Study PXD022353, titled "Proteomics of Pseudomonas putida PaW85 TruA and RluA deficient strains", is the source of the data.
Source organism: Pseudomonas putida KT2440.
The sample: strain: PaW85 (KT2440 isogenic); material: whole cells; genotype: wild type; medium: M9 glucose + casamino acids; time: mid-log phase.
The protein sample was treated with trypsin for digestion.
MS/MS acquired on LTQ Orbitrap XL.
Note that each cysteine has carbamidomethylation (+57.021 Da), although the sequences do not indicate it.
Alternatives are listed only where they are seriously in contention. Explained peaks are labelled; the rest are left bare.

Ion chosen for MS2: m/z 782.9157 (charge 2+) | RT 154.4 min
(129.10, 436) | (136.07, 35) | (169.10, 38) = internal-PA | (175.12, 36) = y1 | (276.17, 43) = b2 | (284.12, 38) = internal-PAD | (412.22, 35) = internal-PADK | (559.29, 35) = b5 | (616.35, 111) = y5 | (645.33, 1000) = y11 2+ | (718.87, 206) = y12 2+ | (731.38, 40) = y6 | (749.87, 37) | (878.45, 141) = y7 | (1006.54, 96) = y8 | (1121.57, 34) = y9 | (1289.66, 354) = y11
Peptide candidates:
1. KFPADKFDALWAR: 99%
Modifications: none | Monoisotopic mass: 1563.8198 Da | Mass error: -1.9 ppm | Protein: Phosphoenolpyruvate carboxykinase (ATP) (pckA, A5VX32) | Species: Pseudomonas putida | Neutral mass: 1563.817 Da | Residues whose order the peaks leave open: P3-A4, A9-A12